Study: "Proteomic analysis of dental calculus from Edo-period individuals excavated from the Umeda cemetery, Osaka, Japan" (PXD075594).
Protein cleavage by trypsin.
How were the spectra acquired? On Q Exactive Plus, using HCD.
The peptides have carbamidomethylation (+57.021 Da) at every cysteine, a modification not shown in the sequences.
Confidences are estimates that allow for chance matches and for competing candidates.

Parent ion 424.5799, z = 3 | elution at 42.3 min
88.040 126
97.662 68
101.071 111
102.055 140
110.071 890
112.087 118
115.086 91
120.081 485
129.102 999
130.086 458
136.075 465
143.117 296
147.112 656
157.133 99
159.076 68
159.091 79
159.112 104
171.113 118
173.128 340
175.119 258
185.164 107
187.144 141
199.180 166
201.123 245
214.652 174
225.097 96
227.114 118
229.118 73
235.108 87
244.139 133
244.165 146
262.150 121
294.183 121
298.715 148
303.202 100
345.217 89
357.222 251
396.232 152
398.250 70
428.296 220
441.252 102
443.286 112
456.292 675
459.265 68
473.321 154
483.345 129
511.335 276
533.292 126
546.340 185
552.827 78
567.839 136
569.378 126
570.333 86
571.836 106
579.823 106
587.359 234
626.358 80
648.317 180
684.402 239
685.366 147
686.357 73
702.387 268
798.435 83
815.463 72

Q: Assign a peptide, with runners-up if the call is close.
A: IIRGALDTQ(deam)GVK (0.98)

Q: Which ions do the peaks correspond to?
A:
y1 +K	147.112
y3 +GV	303.202
y5 +TQ(deam)	533.292
y6 +D	648.317
y11²⁺	579.823
b5	511.335
y1-H2O	129.102
y1-NH3	130.086
a2	199.180
immonium D	88.040
immonium R-NH3	112.087

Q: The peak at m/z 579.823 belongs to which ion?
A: The peak at m/z 579.823 belongs to y11²⁺, i.e. the last 11 residues (IRGALDTQGVK), charge 2+.

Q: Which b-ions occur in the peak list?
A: b5.

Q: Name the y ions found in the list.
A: y1, y3, y5, y6 and y11.